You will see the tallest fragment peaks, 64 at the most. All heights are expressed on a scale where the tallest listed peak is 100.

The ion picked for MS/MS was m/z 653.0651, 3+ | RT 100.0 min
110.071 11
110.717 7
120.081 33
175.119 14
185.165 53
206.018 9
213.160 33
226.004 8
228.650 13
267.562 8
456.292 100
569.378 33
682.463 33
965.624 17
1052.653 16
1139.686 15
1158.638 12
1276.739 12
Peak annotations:
175.12,y1
456.29,y4
228.65,y4^2+
569.38,y5
682.46,y6
965.62,y9
1052.65,y10
1139.69,y11
1276.74,y12
213.16,b2
1158.64,b11-18
185.17,a2
110.07,immonium H
First choice: LVELLLHSSPSVLIPALR
Match confidence: 99%
Mods: none | Precursor error: -1.9 ppm | From protein: Importin subunit alpha (O22478) | Residues: 290-307 | Protein's organism: Solanum lycopersicum | Measured neutral mass: 1956.173 Da | Residues whose order the peaks leave open: L1-V2, E3-L6, P10-V12, P15-L17

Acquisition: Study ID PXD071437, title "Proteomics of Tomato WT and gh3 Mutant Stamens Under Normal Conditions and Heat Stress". organism=Solanum lycopersicum. Sample conditions: strain: Micro-Tom; material: stamens from 10 mm floral buds. For digestion, trypsin was used. Instrument: Q Exactive.